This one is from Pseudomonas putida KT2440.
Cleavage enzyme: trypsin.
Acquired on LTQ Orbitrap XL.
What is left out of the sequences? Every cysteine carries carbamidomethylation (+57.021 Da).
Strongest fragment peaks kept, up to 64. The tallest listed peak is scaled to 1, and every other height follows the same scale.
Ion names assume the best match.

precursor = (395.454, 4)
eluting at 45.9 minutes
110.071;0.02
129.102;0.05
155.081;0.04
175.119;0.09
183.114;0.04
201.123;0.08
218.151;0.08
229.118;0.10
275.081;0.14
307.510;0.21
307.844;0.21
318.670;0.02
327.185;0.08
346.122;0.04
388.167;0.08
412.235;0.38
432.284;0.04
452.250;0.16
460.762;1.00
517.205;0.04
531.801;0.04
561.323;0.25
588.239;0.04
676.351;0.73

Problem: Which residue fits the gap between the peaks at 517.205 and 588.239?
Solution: It works out to 71.034, which fits alanine (A) (residue mass 71.037).

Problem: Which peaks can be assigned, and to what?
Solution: 175.119 is y1 +R; 327.185 is y5++; 412.235 is y7++ +GI; 460.762 is y8++ +P; 307.510 is y8+++; 531.801 is y10++ +AA; 275.081 is b2 +CN; 388.167 is b3 +I; 517.205 is b4 +E; 588.239 is b5 +A; 318.670 is y5-NH3++; 452.250 is y8-NH3++; 155.081 is int PG; 110.071 is immonium H; 307.844 is y8+++ iso1

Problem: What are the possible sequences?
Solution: CNIEAAPGIHGQRR
Match probability: 0.99
Alternatives: none close